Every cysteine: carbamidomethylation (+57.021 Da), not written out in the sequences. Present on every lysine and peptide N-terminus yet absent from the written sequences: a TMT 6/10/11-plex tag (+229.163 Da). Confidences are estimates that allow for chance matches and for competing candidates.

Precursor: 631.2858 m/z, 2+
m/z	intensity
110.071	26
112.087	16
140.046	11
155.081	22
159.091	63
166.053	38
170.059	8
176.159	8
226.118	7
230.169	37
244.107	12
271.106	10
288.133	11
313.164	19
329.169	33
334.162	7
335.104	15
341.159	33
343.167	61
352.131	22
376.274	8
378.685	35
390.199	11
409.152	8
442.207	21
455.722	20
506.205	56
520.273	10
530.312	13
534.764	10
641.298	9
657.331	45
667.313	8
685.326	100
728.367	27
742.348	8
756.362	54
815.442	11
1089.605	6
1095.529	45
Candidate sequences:
  CGTHAPGWM(ox) (0.95)
Elemental formula: C51[13C]4H81N14[15N]O15S2; Theoretical neutral mass: 1260.5583 Da; Mass error: -1.0 ppm; Explained intensity: 76%; Order not fixed by the main ion series: G2-H4
Fragment ions: b4 685.326; Imm-W 159.091; b4++ 343.167; y4 506.205; b5 756.362; a4 657.331; y1 166.053; tag ion 230.169; b5++ 378.685; internal PGW 341.159; a5 728.367; Imm-H 110.071; y2 352.131; internal PG 155.081; y4-CH4SO 442.207; b7++ 455.722; internal GW 244.107; b1 390.199; y2-CH4SO 288.133; a3 520.273; b4-H2O 667.313; y3 409.152; b4-H2O++ 334.162; internal APG 226.118

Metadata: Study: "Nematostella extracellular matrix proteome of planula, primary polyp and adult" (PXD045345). Sample organism: Nematostella vectensis. The sample: material: decellularized mesoglea (extracellular matrix). Enzymatic digestion was performed using trypsin. The data come from Q Exactive.